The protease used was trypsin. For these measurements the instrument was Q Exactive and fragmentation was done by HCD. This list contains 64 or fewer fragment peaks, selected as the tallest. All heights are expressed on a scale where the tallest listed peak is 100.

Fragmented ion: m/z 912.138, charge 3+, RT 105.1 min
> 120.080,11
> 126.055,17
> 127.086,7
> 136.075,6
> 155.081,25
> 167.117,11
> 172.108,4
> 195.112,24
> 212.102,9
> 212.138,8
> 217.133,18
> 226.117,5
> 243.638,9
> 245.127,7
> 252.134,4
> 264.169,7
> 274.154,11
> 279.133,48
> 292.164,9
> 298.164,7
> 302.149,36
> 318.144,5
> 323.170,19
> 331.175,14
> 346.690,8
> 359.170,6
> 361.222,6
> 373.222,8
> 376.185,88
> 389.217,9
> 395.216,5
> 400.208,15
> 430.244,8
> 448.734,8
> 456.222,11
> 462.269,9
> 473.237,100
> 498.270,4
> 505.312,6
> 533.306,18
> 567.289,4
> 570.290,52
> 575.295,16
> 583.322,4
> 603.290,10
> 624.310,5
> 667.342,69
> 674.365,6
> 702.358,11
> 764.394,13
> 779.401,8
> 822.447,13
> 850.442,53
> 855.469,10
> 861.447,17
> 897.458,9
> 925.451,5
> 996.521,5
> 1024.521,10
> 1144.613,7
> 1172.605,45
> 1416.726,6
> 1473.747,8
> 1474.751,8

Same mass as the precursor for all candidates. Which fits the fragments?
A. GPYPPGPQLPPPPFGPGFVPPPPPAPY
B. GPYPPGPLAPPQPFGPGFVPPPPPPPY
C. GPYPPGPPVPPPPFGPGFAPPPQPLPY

Best fit: B
Totals of matched b and y ions: 3 for A, 14 for B and 3 for C.

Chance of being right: 0.99
Annotation:
y2	279.133
y3	376.185
y4	473.237
y5	570.290
y6	667.342
y7	764.394
y8	861.447
b2	155.081
b3	318.144
b8	779.401
b9	850.442
b12	1172.605
b14	1416.726
b15	1473.747
a2	127.086
a9	822.447
a12	1144.613
int(PP-CO)	167.117
int(PP)	195.112
int(GPG)	212.102
int(PF-CO)	217.133
int(PQ)	226.117
int(PF)	245.127
int(PPG)	252.134
int(PPP)	292.164
int(PFG)	302.149
int(PPQ)	323.170
int(FGPG)	359.170
int(PPPP)	389.217
int(PFGPG)	456.222
int(PPGPL)	462.269
int(PGFVP)	498.270
int(PPGPLA)	533.306
int(PPQPF)	567.289
int(PPPPPP)	583.322
int(PFGPGF)	603.290
int(PPQPFG)	624.310
imm F	120.080
imm Y	136.075
b15 isotope	1474.751